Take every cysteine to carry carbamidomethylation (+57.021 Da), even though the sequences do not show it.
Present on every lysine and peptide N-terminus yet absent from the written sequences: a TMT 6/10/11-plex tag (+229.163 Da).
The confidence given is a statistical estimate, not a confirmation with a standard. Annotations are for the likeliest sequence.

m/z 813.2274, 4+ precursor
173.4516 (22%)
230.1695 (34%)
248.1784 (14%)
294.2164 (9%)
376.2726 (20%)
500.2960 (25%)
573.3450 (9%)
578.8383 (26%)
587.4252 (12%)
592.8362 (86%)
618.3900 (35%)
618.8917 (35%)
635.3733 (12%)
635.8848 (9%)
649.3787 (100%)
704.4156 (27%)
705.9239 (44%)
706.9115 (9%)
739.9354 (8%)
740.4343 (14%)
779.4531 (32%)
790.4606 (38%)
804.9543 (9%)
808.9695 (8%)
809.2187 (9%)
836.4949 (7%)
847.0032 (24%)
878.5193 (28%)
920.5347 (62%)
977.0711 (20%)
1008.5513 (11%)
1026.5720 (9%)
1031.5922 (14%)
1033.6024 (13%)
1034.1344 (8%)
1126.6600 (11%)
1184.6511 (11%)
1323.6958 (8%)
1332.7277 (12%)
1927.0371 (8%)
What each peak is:
  376.2726 y1 +K
  878.5193 y5
  618.3900 y6++ +K
  704.4156 y8++ +GD
  739.9354 y9++ +A
  790.4606 y10++ +T
  847.0032 y11++ +L
  920.5347 y12++ +F
  977.0711 y13++ +I
  1033.6024 y14++ +L
  587.4252 b1 +K
  294.2164 b1++
  500.2960 b5++
  1184.6511 b7 +GQ
  592.8362 b7++
  649.3787 b8++ +L
  705.9239 b9++ +I
  779.4531 b10++ +F
  808.9695 precursor-NH3++++
  230.1695 tag ion
  618.8917 y6++ isotope
  740.4343 y9++ isotope
  809.2187 precursor-NH3++++ isotope
Potential peptides:
1) KPAEDGQLIFLTAGDKPLYEK	99%
Theoretical neutral mass: 3248.8832 Da
Matched intensity: 78%
Bond coverage: 12 of 20
Residues whose order the peaks leave open: P2-D5, G6-Q7, G14-D15, P17-E20

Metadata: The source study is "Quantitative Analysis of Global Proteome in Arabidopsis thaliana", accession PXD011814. The sample material stems from Arabidopsis thaliana. Liquid nitrogen grinding, urea lysis, TCA precipitation, trypsin digestion, TMT 6-plex labelling, high pH RP-HPLC into 18 fractions, nanoLC-MS/MS on Q Exactive with EASY-nLC 1000. Sample details: material: seedling. The peptides result from digestion with trypsin. The spectra come from Q Exactive, and fragmentation was by HCD.